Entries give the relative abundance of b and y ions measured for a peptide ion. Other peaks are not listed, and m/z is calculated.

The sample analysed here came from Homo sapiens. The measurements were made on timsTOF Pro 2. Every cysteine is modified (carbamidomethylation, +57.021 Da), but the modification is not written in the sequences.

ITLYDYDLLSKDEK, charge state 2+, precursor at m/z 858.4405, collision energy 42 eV
215.1390 (int. 54) <b2>
276.1554 (int. 18) <y2>
328.2231 (int. 59) <b3>
391.1823 (int. 51) <y3>
491.2864 (int. 66) <b4>
519.2773 (int. 85) <y4>
606.3093 (int. 42) <y5>
606.3134 (int. 100) <b5>
719.3934 (int. 72) <y6>
832.4775 (int. 18) <y7>
884.4036 (int. 80) <b7>
947.5044 (int. 42) <y8>
997.4877 (int. 62) <b8>
1110.5677 (int. 15) <y9>
1110.5718 (int. 47) <b9>
1225.5947 (int. 64) <y10>
1388.6580 (int. 82) <y11>
1440.7257 (int. 14) <b12>
1501.7421 (int. 39) <y12>
1602.7898 (int. 28) <y13>

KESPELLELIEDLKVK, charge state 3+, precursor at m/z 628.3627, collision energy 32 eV
345.1768 (int. 23) <b3>
374.2762 (int. 34) <y3>
399.2238 (int. 21) <b7++>
422.7606 (int. 24) <y7++>
463.7451 (int. 58) <b8++>
479.3026 (int. 31) <y8++>
487.3603 (int. 19) <y4>
520.2871 (int. 34) <b9++>
571.2722 (int. 46) <b5>
602.3872 (int. 49) <y5>
684.3563 (int. 100) <b6>
731.4298 (int. 8) <y6>
769.9556 (int. 23) <y13++>
797.4404 (int. 33) <b7>
813.4716 (int. 64) <y14++>
844.5139 (int. 22) <y7>
868.9877 (int. 19) <b15++>
926.4829 (int. 46) <b8>
957.5979 (int. 42) <y8>
1039.5670 (int. 23) <b9>
1086.6405 (int. 26) <y9>
1152.6511 (int. 47) <b10>
1199.7246 (int. 21) <y10>

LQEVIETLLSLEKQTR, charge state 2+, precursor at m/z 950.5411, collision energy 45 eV
242.1499 (int. 61) <b2>
276.1666 (int. 27) <y2>
371.1925 (int. 75) <b3>
404.2252 (int. 35) <y3>
470.2609 (int. 100) <b4>
532.3202 (int. 35) <y4>
583.3450 (int. 54) <b5>
661.3628 (int. 26) <y5>
712.3876 (int. 27) <b6>
774.4468 (int. 32) <y6>
813.4352 (int. 15) <b7>
861.4789 (int. 49) <y7>
926.5193 (int. 15) <b8>
974.5629 (int. 14) <y8>
1087.6470 (int. 14) <y9>
1126.6354 (int. 12) <b10>
1188.6947 (int. 64) <y10>
1317.7373 (int. 43) <y11>
1368.7621 (int. 14) <b12>
1430.8213 (int. 49) <y12>
1529.8898 (int. 48) <y13>
1658.9324 (int. 48) <y14>

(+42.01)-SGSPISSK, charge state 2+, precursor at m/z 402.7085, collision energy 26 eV
234.1448 (int. 35) <y2>
274.1034 (int. 27) <b3>
321.1768 (int. 100) <y3>
371.1561 (int. 20) <b4>
434.2609 (int. 26) <y4>
531.3137 (int. 11) <y5>
571.2722 (int. 28) <b6>

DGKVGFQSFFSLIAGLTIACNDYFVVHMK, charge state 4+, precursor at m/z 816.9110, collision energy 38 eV
366.6874 (int. 76) <b7++>
400.2191 (int. 75) <b4>
410.2034 (int. 88) <b8++>
415.2122 (int. 76) <y3>
457.2405 (int. 57) <b5>
514.2806 (int. 94) <y4>
519.7575 (int. 16) <y8++>
557.2719 (int. 15) <b10++>
576.7789 (int. 16) <y9++>
600.7878 (int. 66) <b11++>
604.3090 (int. 84) <b6>
613.3490 (int. 98) <y5>
656.7943 (int. 70) <y10++>
692.3129 (int. 34) <y11++>
713.8719 (int. 54) <b13++>
732.3675 (int. 72) <b7>
748.8549 (int. 21) <y12++>
760.4174 (int. 58) <y6>
799.3787 (int. 79) <y13++>
819.3995 (int. 15) <b8>
884.4315 (int. 21) <y15++>
884.9670 (int. 42) <b17++>
919.9500 (int. 88) <y16++>
923.4808 (int. 51) <y7>
966.4680 (int. 96) <b9>
976.4921 (int. 34) <y17++>
1033.0341 (int. 33) <y18++>
1038.5077 (int. 75) <y8>
1076.5502 (int. 37) <y19++>
1113.5364 (int. 67) <b10>
1152.5507 (int. 73) <y9>
1200.5684 (int. 76) <b11>
1223.6185 (int. 46) <y21++>
1312.5813 (int. 100) <y10>
1313.6525 (int. 34) <b12>
1326.6438 (int. 48) <b24++>
1383.6184 (int. 51) <y11>
1426.7366 (int. 33) <b13>
1496.7025 (int. 15) <y12>
1597.7501 (int. 72) <y13>

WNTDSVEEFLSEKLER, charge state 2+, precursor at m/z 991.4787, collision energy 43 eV
417.2456 (int. 28) <y3>
517.2042 (int. 100) <b4>
604.2361 (int. 49) <b5>
674.3832 (int. 43) <y5>
761.4152 (int. 98) <y6>
874.4993 (int. 70) <y7>
961.3898 (int. 81) <b8>
1021.5677 (int. 83) <y8>
1108.4581 (int. 49) <b9>
1150.6102 (int. 62) <y9>
1279.6528 (int. 81) <y10>
1308.5742 (int. 85) <b11>
1437.6168 (int. 45) <b12>
1465.7533 (int. 19) <y12>

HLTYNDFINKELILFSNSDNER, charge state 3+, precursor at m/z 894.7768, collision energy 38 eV
251.1503 (int. 50) <b2>
418.2045 (int. 29) <y3>
502.7455 (int. 12) <b8++>
597.7911 (int. 100) <y10++>
688.3357 (int. 79) <b11++>
734.3064 (int. 34) <y6>
801.4197 (int. 39) <b13++>
821.3384 (int. 56) <y7>
891.3995 (int. 13) <b7>
968.4068 (int. 57) <y8>
975.0120 (int. 15) <b16++>
1004.4836 (int. 33) <b8>
1081.4908 (int. 12) <y9>
1118.5265 (int. 12) <b9>
1194.5750 (int. 35) <y10>
1246.6215 (int. 59) <b10>
1307.6591 (int. 29) <y11>
1436.7015 (int. 12) <y12>

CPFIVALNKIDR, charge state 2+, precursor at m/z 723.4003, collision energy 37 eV
403.2299 (int. 14) <y3>
405.1591 (int. 100) <b3>
518.2432 (int. 32) <b4>
688.3487 (int. 12) <b6>
758.4519 (int. 29) <y6>
829.4890 (int. 36) <y7>
928.5574 (int. 39) <y8>
1041.6415 (int. 29) <y9>
1188.7100 (int. 12) <y10>

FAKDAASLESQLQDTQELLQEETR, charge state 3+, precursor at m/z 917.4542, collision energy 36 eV
405.2092 (int. 20) <y3>
534.2518 (int. 15) <y4>
574.7828 (int. 58) <b11++>
623.8173 (int. 95) <y10++>
662.3104 (int. 100) <y5>
691.3409 (int. 42) <b7>
745.3601 (int. 69) <y12++>
775.3945 (int. 38) <y6>
804.4250 (int. 63) <b8>
888.4785 (int. 92) <y7>
909.4474 (int. 55) <y15++>
933.4677 (int. 15) <b9>
1148.5582 (int. 43) <b11>
1173.5767 (int. 18) <b21++>
1389.7009 (int. 49) <b13>

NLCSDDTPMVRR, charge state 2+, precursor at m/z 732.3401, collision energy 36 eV
388.1649 (int. 32) <b3>
475.1969 (int. 100) <b4>
705.2509 (int. 88) <b6>
759.4294 (int. 13) <y6>
874.4564 (int. 35) <y7>
1076.5153 (int. 49) <y9>
1236.5460 (int. 49) <y10>

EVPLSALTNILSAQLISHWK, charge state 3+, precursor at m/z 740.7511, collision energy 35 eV
392.2292 (int. 60) <y6++>
456.2585 (int. 43) <y7++>
470.2510 (int. 11) <y3>
491.7771 (int. 100) <y8++>
535.2931 (int. 51) <y9++>
557.2831 (int. 26) <y4>
648.3771 (int. 63) <y11++>
670.3671 (int. 72) <y5>
783.4512 (int. 63) <y6>
847.9830 (int. 43) <y15++>
891.4991 (int. 83) <y16++>
911.5098 (int. 28) <y7>
948.0411 (int. 74) <y17++>
982.5469 (int. 46) <y8>
996.5675 (int. 87) <y18++>
1069.5789 (int. 11) <y9>
1182.6630 (int. 54) <y10>
1510.8376 (int. 11) <y13>

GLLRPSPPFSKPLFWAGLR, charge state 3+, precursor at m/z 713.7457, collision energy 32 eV
288.2030 (int. 15) <y2>
345.2245 (int. 17) <y3>
361.2214 (int. 35) <b7++>
409.7478 (int. 88) <b8++>
416.2616 (int. 66) <y4>
440.2980 (int. 38) <b4>
480.2767 (int. 78) <y8++>
537.3508 (int. 97) <b5>
544.3242 (int. 74) <y9++>
587.8402 (int. 65) <y10++>
590.8455 (int. 71) <b11++>
602.3409 (int. 63) <y5>
624.3828 (int. 32) <b6>
639.3719 (int. 37) <b12++>
749.4093 (int. 32) <y6>
862.4878 (int. 43) <b15++>
862.4934 (int. 17) <y7>
959.5461 (int. 100) <y8>
965.5567 (int. 34) <b9>
1052.5887 (int. 31) <b10>
1418.7943 (int. 15) <y12>

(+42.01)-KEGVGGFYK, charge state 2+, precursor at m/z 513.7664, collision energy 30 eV
310.1761 (int. 100) <y2>
514.2660 (int. 58) <y4>
570.2882 (int. 59) <b6>
571.2875 (int. 28) <y5>
670.3559 (int. 13) <y6>
727.3774 (int. 32) <y7>
856.4199 (int. 54) <y8>

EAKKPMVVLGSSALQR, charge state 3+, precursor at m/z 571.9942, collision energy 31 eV
416.2616 (int. 100) <y3>
487.2987 (int. 40) <y4>
661.3628 (int. 60) <y6>
685.3702 (int. 22) <b6>
718.3842 (int. 64) <y7>
784.4386 (int. 89) <b7>
831.4683 (int. 18) <y8>
930.5367 (int. 44) <y9>
996.5911 (int. 40) <b9>
1257.6984 (int. 51) <y12>